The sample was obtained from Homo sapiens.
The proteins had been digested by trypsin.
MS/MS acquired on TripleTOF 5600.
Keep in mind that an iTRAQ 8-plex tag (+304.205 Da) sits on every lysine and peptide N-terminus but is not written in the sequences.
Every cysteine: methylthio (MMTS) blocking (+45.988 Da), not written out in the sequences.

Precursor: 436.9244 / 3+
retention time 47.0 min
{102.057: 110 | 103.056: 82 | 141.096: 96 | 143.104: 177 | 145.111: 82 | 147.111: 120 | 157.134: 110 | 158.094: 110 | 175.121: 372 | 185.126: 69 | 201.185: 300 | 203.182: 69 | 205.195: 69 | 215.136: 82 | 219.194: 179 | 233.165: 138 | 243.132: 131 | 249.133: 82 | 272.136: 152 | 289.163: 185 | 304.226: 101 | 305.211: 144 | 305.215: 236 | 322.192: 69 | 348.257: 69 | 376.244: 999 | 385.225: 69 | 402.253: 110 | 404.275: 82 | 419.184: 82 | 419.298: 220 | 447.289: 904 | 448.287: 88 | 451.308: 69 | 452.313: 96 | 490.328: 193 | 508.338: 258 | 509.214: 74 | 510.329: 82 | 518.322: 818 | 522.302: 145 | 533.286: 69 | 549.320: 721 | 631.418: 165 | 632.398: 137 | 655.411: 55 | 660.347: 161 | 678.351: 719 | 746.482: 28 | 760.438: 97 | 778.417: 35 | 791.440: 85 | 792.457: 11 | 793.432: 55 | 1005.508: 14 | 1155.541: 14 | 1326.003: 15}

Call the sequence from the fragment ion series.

The precursor ion at m/z 436.9244 carries charge 3+, so its neutral mass is 1307.751 Da.

y series, read from the C-terminus, beginning at water plus a proton (19.018):
y1 175.121: +156.103 = R
y2 289.163: +114.042 = N
y3 402.253: +113.090 = L/I
y4 549.320: +147.067 = F
y5 678.351: +129.031 = E
y6 791.440: +113.089 = L/I
Step from the final y ion to the whole peptide (MH+): 517.32 = possibly G + R, or N + V, after taking off the terminal +304.21 (order not shown)

b series (read from the N-terminus; start 1.007, a proton):
b1 376.244: +375.237 = A with the terminal +304.21
b2 447.289: +71.045 = A
b3 518.322: +71.033 = A
b4 631.418: +113.096 = L/I

With a calculated mass of 1307.750 Da, AAALEFLNR is the matched peptide. Telling L from I takes more than these masses.

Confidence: 99%
Ions assigned: 102.06 -> immonium E; 158.09 -> y1-NH3; 175.12 -> y1; 272.14 -> y2-NH3; 289.16 -> y2; 305.22 -> intact tag; 348.26 -> a1; 376.24 -> b1; 385.23 -> y3-NH3; 402.25 -> y3; 419.30 -> a2; 447.29 -> b2; 490.33 -> a3; 518.32 -> b3; 549.32 -> y4; 631.42 -> b4; 660.35 -> y5-H2O; 678.35 -> y5; 760.44 -> b5; 791.44 -> y6